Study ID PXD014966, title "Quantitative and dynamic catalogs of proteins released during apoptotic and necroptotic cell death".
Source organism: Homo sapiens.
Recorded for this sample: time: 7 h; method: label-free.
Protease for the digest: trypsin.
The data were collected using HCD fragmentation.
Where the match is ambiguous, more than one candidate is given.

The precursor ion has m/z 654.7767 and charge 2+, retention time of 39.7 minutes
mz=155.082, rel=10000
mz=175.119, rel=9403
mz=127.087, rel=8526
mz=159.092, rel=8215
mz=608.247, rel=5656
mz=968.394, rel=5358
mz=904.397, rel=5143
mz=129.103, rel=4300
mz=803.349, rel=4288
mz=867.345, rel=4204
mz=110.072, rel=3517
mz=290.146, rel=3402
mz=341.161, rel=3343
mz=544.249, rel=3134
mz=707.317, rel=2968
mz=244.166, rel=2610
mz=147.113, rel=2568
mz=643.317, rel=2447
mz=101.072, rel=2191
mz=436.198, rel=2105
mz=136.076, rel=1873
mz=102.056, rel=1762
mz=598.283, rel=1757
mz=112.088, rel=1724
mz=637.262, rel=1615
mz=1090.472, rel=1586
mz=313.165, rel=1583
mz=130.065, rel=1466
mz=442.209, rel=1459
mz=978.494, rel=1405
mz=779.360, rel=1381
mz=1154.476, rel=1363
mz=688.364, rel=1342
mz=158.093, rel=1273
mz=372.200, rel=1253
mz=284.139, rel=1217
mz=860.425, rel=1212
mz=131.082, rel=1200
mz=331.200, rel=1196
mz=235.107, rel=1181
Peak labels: y1 +R at 175.119, y3 +M(ox)N at 436.198, y5 +GD at 608.247, y6 +V at 707.317, y7 +C(cam) at 867.345, y8 +T at 968.394, y9 +W at 1154.476, b2 +GP at 155.082, b3 +W at 341.161, b4 +T at 442.209, y1-NH3 at 158.093, y3-CH4SO at 372.200, y5-CH4SO at 544.249, y6-CH4SO at 643.317, y7-CH4SO at 803.349, y8-CH4SO at 904.397, y9-CH4SO at 1090.472, a2 at 127.087, a3 at 313.165, int PW at 284.139, imm. R-NH3 at 112.088, imm. W at 159.092
Candidates: {"GPWTC(cam)VGDM(ox)NR": 0.99}
Elemental formula: C53H81N17O18S2
Theoretical neutral mass: 1307.5387 Da
Precursor mass error: +0.1 ppm
Share of listed intensity explained: 71%
Cleavages seen: 7 of 10
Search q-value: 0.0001
Organism: Homo sapiens
Neutral mass: 1307.539 Da